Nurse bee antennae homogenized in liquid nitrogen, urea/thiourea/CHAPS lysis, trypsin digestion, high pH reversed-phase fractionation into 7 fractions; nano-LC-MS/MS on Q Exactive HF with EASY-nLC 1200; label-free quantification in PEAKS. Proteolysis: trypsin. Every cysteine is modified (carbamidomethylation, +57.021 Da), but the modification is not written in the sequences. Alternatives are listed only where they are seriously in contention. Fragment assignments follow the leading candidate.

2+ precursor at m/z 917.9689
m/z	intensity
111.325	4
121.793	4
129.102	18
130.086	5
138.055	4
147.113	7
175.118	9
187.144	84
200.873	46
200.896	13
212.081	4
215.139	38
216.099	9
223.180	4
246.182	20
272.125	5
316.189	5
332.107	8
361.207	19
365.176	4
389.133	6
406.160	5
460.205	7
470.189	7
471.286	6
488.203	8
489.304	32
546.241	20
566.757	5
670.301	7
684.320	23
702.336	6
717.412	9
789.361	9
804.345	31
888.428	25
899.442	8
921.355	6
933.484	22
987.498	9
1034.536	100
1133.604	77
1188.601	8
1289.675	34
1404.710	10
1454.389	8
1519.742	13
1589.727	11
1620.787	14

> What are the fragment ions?
  147.113 y1 +K
  246.182 y2 +V
  361.207 y3 +D
  489.304 y4 +K
  717.412 y6 +EV
  933.484 y8 +SE
  1034.536 y9 +T
  1133.604 y10 +V
  1289.675 y12 +GV
  1404.710 y13 +D
  1519.742 y14 +D
  1620.787 y15 +T
  215.139 b2 +TL
  316.189 b3 +T
  546.241 b5 +DD
  702.336 b7 +GV
  1589.727 b15
  129.102 y1-H2O
  130.086 y1-NH3
  471.286 y4-H2O
  684.320 b7-H2O
  187.144 a2
  272.125 int. DGV
  332.107 int. TDD
  389.133 int. TDDG

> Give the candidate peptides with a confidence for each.
TLTDDGVVTSEEVKDVK
How sure: 99%

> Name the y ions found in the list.
y1, y2, y3, y4, y6, y8, y9, y10, y12, y13, y14 and y15.